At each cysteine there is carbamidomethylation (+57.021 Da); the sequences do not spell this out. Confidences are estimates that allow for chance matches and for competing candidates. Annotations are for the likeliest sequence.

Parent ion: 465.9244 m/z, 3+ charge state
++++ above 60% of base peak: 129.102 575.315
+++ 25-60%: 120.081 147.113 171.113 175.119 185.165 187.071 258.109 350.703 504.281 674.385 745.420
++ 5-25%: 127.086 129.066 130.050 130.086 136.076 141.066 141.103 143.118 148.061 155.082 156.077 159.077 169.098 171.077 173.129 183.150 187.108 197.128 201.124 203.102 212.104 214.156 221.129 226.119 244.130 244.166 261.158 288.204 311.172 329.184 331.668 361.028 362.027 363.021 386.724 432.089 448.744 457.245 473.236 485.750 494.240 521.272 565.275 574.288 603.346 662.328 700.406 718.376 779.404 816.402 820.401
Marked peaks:
147.113 y1
261.158 y3
473.236 y5
574.288 y6
457.245 y10(2+)
485.750 y11(2+)
521.272 y12(2+)
129.102 y1-H2O
130.086 y1-NH3
187.108 y2-NH3
244.130 y3-NH3
214.156 a2
Peptide call: QLLAGGPGKTPDGGK
ID confidence: 0.90
Close rivals: nothing close
Molecular formula: C60H102N18O20
Theoretical neutral mass: 1394.7518 Da
Precursor mass error: -0.3 ppm
Matched intensity: 20%
Bond coverage: 7 of 14
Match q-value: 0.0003
Protein: Mitochondrial succinate-fumarate transporter (SFC1, A0ABP0B099)
Residues the ladder does not order: Q1-L3, G6-K9, P11-D12

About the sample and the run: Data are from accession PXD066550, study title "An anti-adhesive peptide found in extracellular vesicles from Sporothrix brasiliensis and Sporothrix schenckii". Source species: Sporothrix sp. Protease used: trypsin. Instrument and fragmentation method: Orbitrap Exploris 480, HCD.